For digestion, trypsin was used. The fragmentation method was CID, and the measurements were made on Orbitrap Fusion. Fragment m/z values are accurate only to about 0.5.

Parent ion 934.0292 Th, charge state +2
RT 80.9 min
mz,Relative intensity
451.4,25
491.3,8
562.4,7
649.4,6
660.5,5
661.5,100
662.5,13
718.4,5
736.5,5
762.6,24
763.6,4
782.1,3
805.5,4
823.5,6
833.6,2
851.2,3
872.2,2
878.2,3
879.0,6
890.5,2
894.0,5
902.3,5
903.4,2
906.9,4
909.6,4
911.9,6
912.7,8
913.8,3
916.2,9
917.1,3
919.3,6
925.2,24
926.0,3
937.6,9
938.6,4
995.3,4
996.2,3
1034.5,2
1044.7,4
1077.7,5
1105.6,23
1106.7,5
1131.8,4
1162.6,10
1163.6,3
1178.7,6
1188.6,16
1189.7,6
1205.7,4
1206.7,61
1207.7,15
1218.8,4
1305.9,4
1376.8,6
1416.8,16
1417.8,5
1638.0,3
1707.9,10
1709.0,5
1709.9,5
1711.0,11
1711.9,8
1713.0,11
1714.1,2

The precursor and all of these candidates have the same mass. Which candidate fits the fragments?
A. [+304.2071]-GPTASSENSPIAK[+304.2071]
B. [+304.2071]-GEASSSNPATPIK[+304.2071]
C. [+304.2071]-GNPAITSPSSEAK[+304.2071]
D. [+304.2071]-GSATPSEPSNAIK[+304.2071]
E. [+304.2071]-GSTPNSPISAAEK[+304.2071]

B

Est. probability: 0.99
Annotation: y1 (451.4), b2 (491.3), b3 (562.4), b4 (649.4), y3 (661.5), y3 isotope (662.5), b5-H2O (718.4), b5 (736.5), y4 (762.6), y4 isotope (763.6), b6-H2O (805.5), b6 (823.5), y5 (833.6), a7 (909.6), y6-H2O (912.7), y6-H2O isotope (913.8), p-H2O++ (925.2), b7 (937.6), b7 isotope (938.6), b8 (1034.5), y7 (1044.7), a9 (1077.7), b9 (1105.6), b9 isotope (1106.7), y8 (1131.8), a10 (1178.7), b10-H2O (1188.6), b10 (1206.7), b10 isotope (1207.7), y9 (1218.8), y10 (1305.9), y11 (1376.8), b12 (1416.8), b12 isotope (1417.8)